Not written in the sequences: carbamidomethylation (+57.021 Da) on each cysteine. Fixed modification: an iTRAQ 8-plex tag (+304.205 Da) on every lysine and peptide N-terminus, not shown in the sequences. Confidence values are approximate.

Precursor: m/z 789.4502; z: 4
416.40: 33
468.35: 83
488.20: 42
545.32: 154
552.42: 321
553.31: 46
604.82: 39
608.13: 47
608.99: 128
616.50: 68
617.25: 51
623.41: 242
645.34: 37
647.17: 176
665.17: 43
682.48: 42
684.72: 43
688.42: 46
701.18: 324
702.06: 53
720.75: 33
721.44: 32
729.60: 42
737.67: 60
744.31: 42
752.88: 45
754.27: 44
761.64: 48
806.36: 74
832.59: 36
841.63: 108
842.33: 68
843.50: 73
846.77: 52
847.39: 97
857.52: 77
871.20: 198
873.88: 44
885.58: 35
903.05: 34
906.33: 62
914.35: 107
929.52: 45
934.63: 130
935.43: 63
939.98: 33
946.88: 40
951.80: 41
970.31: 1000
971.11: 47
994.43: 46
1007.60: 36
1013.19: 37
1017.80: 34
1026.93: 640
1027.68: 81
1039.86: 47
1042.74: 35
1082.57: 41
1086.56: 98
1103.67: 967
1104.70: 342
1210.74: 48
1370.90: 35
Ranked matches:
1. LTLADIERIAPLAEGALPYNLAELQR [0.99]
Modifications: only the fixed ones | Chemical formula: C135[13C]7H236N37[15N]O42 | Theoretical neutral mass: 3153.7705 Da | Neutral mass: 3153.772 Da | Stretches of unproven order: L1-A10, P11-A13, E14-G15, A16-L17, P18-Y19, L24-R26
Peak annotations: 416.40 = y3; 545.32 = y4; 552.42 = y9(2+); 608.99 = b8(2+) or y10(2+); 616.50 = y5; 701.18 = b10(2+); 729.60 = y6; 737.67 = y13(2+); 841.63 = b13(2+); 843.50 = y7; 934.63 = b15(2+); 970.31 = y18(2+) or b16(2+); 1026.93 = b17(2+); 1042.74 = b7-H2O; 1086.56 = y9-NH3; 1103.67 = y9; 1104.70 = y9 13C

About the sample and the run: The sample derives from Rattus rattus. Sample conditions: material: INS-1E insulinoma cells; strain: INS-1E. Protease: trypsin. Instrument and fragmentation method: LTQ Orbitrap Velos, CID. Fragments were measured at unit resolution, so match them within 0.5 m/z.